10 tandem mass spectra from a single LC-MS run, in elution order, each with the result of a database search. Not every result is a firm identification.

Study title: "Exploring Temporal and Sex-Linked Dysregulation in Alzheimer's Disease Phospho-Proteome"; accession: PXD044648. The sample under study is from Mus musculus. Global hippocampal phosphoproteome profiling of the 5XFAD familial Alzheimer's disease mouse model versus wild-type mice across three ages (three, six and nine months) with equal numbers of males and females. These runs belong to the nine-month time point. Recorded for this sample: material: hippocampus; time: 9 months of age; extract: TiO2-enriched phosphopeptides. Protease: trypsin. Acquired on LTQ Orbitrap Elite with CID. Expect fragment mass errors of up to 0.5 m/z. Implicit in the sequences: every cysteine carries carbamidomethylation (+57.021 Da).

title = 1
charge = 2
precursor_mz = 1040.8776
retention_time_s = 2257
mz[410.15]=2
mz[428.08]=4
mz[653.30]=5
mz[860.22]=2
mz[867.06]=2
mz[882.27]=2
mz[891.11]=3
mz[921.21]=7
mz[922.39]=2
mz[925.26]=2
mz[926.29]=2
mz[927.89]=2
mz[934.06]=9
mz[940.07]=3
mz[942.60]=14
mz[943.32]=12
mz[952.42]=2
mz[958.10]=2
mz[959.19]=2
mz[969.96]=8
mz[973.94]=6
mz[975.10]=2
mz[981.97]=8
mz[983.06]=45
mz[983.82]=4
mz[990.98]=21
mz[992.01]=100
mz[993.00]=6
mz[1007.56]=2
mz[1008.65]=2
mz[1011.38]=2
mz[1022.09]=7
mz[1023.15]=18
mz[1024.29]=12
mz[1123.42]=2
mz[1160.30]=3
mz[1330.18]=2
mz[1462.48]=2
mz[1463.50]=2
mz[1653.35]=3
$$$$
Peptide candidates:
#1 AMGDEDS[Phospho]GDSDTS[Phospho]PKPSPK | 80%
#2 AMGDEDS[Phospho]GDSDT[Phospho]SPKPSPK | 5%
These differ only in where the modification sits.
Observed mass: 2079.741 Da
Peak labels for the first candidate: y4 428.08 | y6 653.30 | b9-H3PO4 860.22 | y17-H3PO4 2+ 891.11 | y8 921.21 | y8 isotope 922.39 | b9 958.10 | precursor-H3PO4 2+ 992.01 | y10 1123.42 | b11 1160.30 | b13-H3PO4 1330.18 | y13 1462.48 | y13 isotope 1463.50 | b15 1653.35

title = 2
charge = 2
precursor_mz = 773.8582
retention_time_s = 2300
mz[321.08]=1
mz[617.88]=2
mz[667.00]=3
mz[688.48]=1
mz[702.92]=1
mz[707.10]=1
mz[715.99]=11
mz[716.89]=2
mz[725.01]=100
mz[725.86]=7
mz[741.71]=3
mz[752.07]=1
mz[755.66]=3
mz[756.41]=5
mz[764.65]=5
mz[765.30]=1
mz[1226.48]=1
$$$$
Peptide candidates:
#1 TLTSGSRES[Phospho]NISSK | 20%
#2 TLTSGS[Phospho]RESNISSK | 15%
#3 TLTS[Phospho]GSRESNISSK | 15%
#4 TLT[Phospho]SGSRESNISSK | 10%
These differ only in where the modification sits.
Observed mass: 1545.702 Da
Peak labels for the first candidate: y3 321.08 | y12-H3PO4 2+ 617.88 | y12 2+ 667.00 | precursor-H3PO4 2+ 725.01 | precursor-H2O 2+ 764.65 | b11 1226.48

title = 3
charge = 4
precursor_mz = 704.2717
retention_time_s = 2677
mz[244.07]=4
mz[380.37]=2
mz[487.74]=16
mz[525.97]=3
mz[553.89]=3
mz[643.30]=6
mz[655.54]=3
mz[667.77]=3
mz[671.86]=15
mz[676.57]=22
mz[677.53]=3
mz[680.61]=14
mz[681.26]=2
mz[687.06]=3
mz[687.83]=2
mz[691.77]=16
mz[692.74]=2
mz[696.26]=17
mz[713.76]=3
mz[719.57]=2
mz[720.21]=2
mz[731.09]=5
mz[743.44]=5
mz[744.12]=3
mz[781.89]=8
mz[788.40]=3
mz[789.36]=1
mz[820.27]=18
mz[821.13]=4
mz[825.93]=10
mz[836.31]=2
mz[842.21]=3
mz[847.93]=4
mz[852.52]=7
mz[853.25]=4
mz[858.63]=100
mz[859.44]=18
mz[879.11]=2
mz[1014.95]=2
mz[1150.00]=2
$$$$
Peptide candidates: no peptide assigned
Observed mass: 2813.058 Da

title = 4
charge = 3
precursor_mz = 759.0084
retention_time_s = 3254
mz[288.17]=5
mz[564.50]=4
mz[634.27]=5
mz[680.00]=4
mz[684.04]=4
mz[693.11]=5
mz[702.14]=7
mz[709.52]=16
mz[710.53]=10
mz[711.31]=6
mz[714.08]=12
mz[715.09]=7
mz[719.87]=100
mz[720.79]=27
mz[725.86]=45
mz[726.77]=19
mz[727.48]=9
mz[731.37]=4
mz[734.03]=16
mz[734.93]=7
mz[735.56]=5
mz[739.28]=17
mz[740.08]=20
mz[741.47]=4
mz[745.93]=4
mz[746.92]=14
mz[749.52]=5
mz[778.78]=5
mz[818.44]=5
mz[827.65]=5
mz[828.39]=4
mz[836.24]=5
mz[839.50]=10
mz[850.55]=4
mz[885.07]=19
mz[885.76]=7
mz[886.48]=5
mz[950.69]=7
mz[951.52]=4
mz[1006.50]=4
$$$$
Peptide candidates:
#1 M[Oxidation]NMNEYSKVIDLCRDQDK | 10%
#2 PSDQVYCYNPVTDSWSTVR as its M+1 isotope | 10%
#3 MNM[Oxidation]NEYSKVIDLCRDQDK | 5%
Observed mass: 2274.003 Da
Peak labels for the first candidate: y12 2+ 739.28 | y14 2+ 885.07

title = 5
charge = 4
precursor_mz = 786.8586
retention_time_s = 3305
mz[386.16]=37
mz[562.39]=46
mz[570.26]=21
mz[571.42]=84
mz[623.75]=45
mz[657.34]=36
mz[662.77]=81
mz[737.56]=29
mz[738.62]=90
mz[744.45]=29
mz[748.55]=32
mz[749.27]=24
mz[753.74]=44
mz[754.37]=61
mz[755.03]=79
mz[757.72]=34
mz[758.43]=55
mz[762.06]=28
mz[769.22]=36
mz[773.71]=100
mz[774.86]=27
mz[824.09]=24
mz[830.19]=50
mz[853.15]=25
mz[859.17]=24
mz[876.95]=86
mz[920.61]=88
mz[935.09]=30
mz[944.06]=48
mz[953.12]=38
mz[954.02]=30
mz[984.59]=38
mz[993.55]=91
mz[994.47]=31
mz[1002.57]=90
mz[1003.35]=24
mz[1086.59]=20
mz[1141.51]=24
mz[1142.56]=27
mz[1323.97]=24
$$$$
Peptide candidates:
#1 SAT[Phospho]PATDGRAT[Phospho]PATEESTVPATQSSALPAAK | 15%
#2 S[Phospho]AT[Phospho]PATDGRATPATEESTVPATQSSALPAAK | 10%
#3 SATPATDGRAT[Phospho]PATEES[Phospho]TVPATQSSALPAAK | 10%
#4 S[Phospho]ATPATDGRAT[Phospho]PATEESTVPATQSSALPAAK | 10%
These differ only in where the modification sits.
Observed mass: 3143.405 Da
Peak labels for the first candidate: y4 386.16 | y6 570.26 | y12 2+ 571.42 | y7 657.34 | y8 744.45 | b16 2+ 859.17 | b18 2+ 953.12 | b19 2+ 1002.57 | b21 2+ 1086.59 | y12 1141.51 | b26 2+ 1323.97

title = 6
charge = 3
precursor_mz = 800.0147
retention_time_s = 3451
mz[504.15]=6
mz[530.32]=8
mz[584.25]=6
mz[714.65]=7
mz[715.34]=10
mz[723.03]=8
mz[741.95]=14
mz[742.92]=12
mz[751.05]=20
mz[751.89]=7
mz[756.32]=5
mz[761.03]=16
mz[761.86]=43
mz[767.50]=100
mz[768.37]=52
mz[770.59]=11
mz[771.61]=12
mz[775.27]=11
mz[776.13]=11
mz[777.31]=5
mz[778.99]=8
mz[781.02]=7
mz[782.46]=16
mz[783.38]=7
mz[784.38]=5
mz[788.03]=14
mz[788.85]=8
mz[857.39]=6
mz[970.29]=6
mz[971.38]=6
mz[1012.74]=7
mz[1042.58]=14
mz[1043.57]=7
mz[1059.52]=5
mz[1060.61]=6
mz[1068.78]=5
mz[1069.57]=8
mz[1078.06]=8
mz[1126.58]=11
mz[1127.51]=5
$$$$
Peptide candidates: unidentified
Observed mass: 2397.022 Da

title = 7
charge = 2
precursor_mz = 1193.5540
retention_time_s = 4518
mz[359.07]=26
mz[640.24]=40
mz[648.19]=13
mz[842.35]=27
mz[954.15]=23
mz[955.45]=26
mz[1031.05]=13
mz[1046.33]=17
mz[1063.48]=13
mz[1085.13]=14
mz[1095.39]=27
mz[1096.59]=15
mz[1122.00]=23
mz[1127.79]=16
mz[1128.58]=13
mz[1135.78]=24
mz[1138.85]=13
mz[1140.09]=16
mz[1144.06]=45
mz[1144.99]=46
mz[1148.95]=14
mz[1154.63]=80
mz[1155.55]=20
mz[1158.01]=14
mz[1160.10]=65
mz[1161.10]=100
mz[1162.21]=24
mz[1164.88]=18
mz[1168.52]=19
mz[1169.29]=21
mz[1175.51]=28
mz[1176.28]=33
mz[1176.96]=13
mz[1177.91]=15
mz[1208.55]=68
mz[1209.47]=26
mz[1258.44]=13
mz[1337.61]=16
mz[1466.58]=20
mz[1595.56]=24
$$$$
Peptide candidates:
#1 QS[Phospho]PSPTLEEEPGVLSDPALPDK | 70%
#2 QSPS[Phospho]PTLEEEPGVLSDPALPDK | 30%
These differ only in where the modification sits.
Observed mass: 2385.093 Da
Peak labels for the first candidate: y3 359.07 | y6 640.24 | y8 842.35 | y18 2+ 954.15 | y9 955.45 | precursor-H3PO4 2+ 1144.99 | y12 1208.55 | y12 isotope 1209.47 | b11-NH3 1258.44 | y13 1337.61 | y14 1466.58 | y15 1595.56

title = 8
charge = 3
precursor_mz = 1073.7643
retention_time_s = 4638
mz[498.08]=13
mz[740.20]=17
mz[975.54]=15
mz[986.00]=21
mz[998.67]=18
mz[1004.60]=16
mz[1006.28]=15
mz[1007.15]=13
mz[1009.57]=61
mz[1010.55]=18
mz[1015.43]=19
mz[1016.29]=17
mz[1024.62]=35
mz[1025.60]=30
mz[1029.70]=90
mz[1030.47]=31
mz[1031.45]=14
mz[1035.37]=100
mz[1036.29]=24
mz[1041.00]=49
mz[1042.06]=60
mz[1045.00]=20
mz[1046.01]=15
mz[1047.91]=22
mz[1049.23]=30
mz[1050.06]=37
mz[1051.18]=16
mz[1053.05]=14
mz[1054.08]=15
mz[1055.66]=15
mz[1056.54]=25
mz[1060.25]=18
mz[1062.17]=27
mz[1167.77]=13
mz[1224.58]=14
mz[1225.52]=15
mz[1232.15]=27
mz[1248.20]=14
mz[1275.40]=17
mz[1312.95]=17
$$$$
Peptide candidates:
#1 QGVDDIEKFEDEGAGFEESS[Phospho]ETGDYEEK | 45%
#2 QGVDDIEKFEDEGAGFEESSETGDY[Phospho]EEK | 15%
#3 QGVDDIEKFEDEGAGFEESSET[Phospho]GDYEEK | 15%
#4 QGVDDIEKFEDEGAGFEES[Phospho]SETGDYEEK | 15%
These differ only in where the modification sits.
Observed mass: 3218.271 Da
Peak labels for the first candidate: y6 740.20 | b18 2+ 998.67 | a9 1004.60 | b9-NH3 1015.43 | y18 2+ 1029.70 | precursor-H3PO4 3+ 1041.00 | b19 2+ 1042.06 | y20 2+ 1167.77 | y10 1224.58

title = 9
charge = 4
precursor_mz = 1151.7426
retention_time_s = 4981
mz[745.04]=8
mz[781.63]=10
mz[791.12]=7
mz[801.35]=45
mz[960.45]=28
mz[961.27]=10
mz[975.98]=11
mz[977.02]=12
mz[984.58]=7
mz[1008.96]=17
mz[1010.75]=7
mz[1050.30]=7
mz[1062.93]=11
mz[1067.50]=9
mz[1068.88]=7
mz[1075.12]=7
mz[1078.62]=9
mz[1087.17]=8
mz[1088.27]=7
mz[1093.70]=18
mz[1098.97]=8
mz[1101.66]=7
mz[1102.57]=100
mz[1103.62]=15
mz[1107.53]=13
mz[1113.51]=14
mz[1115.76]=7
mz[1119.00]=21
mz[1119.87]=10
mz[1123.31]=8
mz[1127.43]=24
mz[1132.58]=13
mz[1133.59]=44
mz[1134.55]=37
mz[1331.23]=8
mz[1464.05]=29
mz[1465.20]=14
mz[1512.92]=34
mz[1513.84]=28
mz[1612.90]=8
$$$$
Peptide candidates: no confident match
Observed mass: 4602.941 Da

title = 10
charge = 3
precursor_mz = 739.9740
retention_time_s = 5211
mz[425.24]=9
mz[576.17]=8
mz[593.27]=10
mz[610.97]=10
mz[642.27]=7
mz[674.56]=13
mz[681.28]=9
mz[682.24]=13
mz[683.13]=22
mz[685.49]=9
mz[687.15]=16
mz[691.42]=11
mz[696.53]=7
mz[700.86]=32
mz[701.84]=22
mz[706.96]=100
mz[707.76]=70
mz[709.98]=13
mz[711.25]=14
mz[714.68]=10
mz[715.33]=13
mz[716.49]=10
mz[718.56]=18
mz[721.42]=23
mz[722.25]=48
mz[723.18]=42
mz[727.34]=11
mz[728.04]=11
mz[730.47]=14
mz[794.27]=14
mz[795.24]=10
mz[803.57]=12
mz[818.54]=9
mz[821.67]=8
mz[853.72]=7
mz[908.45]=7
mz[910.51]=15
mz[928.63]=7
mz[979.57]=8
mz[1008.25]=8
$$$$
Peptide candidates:
#1 S[Phospho]PESLSSPAMEDLAM[Oxidation]EWGGK | 40%
#2 SPESLS[Phospho]SPAMEDLAM[Oxidation]EWGGK | 20%
#3 SPESLSS[Phospho]PAMEDLAM[Oxidation]EWGGK | 15%
#4 SPES[Phospho]LSSPAMEDLAM[Oxidation]EWGGK | 10%
These differ only in where the modification sits.
Observed mass: 2216.900 Da
Peak labels for the first candidate: y11 2+ 642.27 | b6 681.28 | precursor-H3PO4 3+ 706.96 | y7 794.27 | b15 2+ 821.67 | a9 908.45 | b17 2+ 979.57 | b18 2+ 1008.25